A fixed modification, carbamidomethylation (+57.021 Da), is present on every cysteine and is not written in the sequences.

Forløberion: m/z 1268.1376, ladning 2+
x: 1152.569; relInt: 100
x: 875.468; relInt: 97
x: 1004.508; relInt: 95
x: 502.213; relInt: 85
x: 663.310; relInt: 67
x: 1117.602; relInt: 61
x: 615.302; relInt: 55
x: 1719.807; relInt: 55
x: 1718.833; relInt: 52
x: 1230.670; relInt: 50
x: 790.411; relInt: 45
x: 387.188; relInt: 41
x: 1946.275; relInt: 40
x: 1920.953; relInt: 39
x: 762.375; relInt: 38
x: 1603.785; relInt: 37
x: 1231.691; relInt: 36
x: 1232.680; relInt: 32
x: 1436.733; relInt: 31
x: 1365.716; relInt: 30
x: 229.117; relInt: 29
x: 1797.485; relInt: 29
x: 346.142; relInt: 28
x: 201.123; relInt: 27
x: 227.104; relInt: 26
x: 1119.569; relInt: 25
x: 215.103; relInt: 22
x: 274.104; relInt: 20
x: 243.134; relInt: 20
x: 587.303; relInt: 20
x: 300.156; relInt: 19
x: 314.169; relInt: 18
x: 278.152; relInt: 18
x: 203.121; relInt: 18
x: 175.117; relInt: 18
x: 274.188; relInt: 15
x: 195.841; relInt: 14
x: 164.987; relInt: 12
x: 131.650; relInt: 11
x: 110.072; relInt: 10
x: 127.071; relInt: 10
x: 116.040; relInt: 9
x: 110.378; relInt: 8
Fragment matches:
278.15,y(2) +MK
790.41,y(7)
1152.57,y(10) +SQF
1920.95,y(17)
229.12,b(2) +DI
502.21,b(5) +SDA
615.30,b(6) +L
201.12,a(2)
587.30,a(6)
274.10,int SDA
300.16,int DAL
387.19,int ISDA
Candidate peptides:
1) DISDALIEQDAVLSQFGVNEIMK	0.90
Elemental formula: C110H179N27O39S; Monoisotopic mass: 2534.2574 Da; Mass error: +1.3 ppm; Matched intensity: 33%; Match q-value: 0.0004; Order not shown by the fragments: D1-I2, S3-A5, I7-L13, S14-F16, G17-I21, M22-K23

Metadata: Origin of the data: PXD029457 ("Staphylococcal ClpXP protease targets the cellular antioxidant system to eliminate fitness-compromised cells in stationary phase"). organism=Staphylococcus aureus. Digestion protease: trypsin. The experiment used Orbitrap Fusion Lumos as its mass spectrometer.